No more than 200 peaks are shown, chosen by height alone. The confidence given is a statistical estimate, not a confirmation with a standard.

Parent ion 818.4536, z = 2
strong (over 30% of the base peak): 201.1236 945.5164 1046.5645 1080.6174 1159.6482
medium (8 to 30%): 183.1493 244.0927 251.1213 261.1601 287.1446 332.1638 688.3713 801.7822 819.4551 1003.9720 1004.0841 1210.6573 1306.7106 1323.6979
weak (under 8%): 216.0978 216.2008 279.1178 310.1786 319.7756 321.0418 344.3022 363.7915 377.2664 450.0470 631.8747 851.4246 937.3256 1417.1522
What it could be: no reliable match

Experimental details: The sample derives from Saccharomyces cerevisiae. Experimental condition: material: affinity pull-down eluate. Digestion was done with trypsin. The measurements were made on Orbitrap Fusion Lumos. The peak lists were processed by MaxQuant, which moves fragments of known charge to their 1+ m/z.